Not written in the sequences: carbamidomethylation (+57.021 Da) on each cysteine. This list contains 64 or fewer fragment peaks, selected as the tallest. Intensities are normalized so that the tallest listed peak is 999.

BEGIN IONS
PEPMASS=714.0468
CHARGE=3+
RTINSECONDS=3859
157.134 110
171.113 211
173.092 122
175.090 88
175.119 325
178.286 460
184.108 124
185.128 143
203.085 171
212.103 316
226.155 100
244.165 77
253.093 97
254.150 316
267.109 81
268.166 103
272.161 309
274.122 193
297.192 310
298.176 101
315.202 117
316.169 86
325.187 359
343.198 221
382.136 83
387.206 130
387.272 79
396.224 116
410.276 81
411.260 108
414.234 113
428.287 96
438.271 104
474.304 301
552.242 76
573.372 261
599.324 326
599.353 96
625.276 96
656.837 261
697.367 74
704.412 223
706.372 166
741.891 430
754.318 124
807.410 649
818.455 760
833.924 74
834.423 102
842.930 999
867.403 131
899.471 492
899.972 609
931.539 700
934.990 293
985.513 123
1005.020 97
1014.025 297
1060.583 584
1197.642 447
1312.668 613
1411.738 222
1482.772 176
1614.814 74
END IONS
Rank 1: LGTALAMAVDHEINMVSLVR - 99%
Theoretical neutral mass: 2139.1180 Da; Share of listed intensity explained: 83%; Backbone bonds with an ion: 18 of 19; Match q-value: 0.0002; Species: Escherichia coli; Order not fixed by the main ion series: L18-V19
Assigned peaks:
157.134,AL-CO internal
171.113,b2
173.092,TA internal
175.090,AM-CO internal
175.119,y1
185.128,AL internal
203.085,AM internal
244.165,a3
253.093,DH internal
254.150,b3-H2O
267.109,HE internal
272.161,b3
274.122,AMA internal
315.202,a4
316.169,LAM internal
325.187,b4-H2O
343.198,b4
382.136,DHE internal
387.206,ALAM internal
387.272,y3
438.271,b5-H2O
474.304,y4
573.372,y5
599.324,y10++
656.837,y11++
697.367,y12-H2O++
704.412,y6
706.372,y12++
741.891,y13++
807.410,y14++
818.455,y7
833.924,b16++
834.423,y15-NH3++
842.930,y15++
899.471,y16++
899.972,y16++ iso1
931.539,y8
934.990,y17++
985.513,y18++
1005.020,y19-H2O++
1014.025,y19++
1060.583,y9
1197.642,y10
1312.668,y11
1411.738,y12
1482.772,y13

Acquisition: The analysed material came from Escherichia coli. Anti-FLAG pulldown with TEV elution; sulfo-SDA crosslinking (50-1000 µM) with UV stimulation at 365 nm; LysC/trypsin digestion; Superdex peptide SEC fractionation; nanoLC on 50 cm EASY-Spray C18; Orbitrap Fusion Lumos DDA with HCD; xiSEARCH. The sample: run type: fraction series; strain: K12; material: affinity pull-down eluate from cell lysate; genotype: SPA-tagged nusG; treatment: anti-FLAG pull-down, bait NusG; extract: sulfo-SDA crosslinked tryptic peptides, peptide size exclusion fraction; fraction: SEC fraction 08. Proteins were cut into peptides with trypsin. Instrument of acquisition: Orbitrap Fusion Lumos.